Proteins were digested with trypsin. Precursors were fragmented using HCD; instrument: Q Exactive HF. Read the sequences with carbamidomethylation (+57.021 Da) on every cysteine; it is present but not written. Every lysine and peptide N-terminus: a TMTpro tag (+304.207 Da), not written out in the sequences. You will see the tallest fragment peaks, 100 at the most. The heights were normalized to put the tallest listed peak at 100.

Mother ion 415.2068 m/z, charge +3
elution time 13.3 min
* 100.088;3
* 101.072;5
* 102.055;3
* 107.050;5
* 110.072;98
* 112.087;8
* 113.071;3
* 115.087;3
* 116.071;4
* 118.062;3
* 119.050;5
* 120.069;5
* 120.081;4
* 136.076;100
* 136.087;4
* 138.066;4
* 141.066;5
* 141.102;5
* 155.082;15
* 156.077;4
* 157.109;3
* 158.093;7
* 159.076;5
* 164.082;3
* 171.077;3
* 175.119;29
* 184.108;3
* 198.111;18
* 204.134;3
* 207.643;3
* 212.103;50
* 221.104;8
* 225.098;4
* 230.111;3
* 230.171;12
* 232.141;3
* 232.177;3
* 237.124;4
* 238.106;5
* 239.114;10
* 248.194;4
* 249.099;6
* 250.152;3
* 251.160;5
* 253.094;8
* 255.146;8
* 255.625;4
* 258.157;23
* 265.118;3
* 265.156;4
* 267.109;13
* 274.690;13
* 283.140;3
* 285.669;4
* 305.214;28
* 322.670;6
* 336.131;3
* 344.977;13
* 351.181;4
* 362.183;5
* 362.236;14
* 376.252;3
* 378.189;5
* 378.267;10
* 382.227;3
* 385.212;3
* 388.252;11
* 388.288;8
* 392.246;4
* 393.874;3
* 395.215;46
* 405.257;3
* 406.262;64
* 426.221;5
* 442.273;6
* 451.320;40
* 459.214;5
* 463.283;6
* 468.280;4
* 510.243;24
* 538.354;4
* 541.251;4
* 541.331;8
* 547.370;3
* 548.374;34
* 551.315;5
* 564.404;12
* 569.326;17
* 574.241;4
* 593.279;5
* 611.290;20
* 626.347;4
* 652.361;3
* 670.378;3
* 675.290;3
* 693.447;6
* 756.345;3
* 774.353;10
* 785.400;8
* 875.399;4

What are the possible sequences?
TYTDHM(ox)R - firm, 98%

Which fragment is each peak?
110.07 immonium H | 112.09 immonium R-NH3 | 136.08 immonium Y | 157.11 y1-H2O | 158.09 y1-NH3 | 175.12 y1 | 198.11 y3-CH4SO(2+) | 230.11 y3(2+) | 258.16 y2-CH4SO | 305.21 intact tag | 378.27 a1 | 393.87 precursor-CH4SO(3+) | 395.22 y3-CH4SO | 406.26 b1 | 459.21 y3 | 510.24 y4-CH4SO | 541.33 a2 | 551.32 b2-H2O | 569.33 b2 | 574.24 y4 | 611.29 y5-CH4SO | 652.36 b3-H2O | 670.38 b3 | 675.29 y5 | 774.35 y6-CH4SO | 785.40 b4

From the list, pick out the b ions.
b1, b2, b3 and b4.

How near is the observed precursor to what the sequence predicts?
Calculation gives m/z 415.2069, hence an error of -0.2 ppm.

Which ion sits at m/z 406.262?
At m/z 406.262: b1, corresponding to the first residue (T), charge 1+.